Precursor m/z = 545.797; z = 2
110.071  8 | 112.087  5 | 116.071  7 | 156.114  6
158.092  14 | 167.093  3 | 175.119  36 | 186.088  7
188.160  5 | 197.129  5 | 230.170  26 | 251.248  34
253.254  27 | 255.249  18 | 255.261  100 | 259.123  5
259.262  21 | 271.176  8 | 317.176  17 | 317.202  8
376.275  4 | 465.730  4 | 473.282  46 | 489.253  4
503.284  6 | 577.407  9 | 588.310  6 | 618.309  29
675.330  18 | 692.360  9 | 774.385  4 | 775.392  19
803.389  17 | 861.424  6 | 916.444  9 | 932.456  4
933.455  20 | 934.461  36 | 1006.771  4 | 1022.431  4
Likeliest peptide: (tmt)-SWDGQLR [0.98]
Mods: a TMT 6/10/11-plex tag on the N-terminus
Theoretical neutral mass: 1089.5770 Da
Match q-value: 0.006
Peak identities: y4 (473.282), y1 (175.119), b3 (618.309), tag ion (230.170), a5 (775.392), b4 (675.330), b5 (803.389), y1-NH3 (158.092), b1 (317.202), y2-NH3 (271.176), b2 (503.284), y5 (588.310), R-NH3 immonium (112.087), y6 (774.385)

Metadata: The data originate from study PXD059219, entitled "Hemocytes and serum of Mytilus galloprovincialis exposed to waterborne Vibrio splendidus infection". The sample under study is from Mytilus galloprovincialis. Hemolymph pools centrifuged into hemocytes and serum; urea/thiourea/CHAPS lysis, acetone precipitation, TCEP/IAA, trypsin digestion; TMT-10plex labelling (5 control, 5 infected), high-pH reversed-phase fractionation into 8 fractions; nanoLC-MS/MS on LTQ-Orbitrap Elite. Protein digestion was performed with trypsin. Source instrument: LTQ Orbitrap Elite.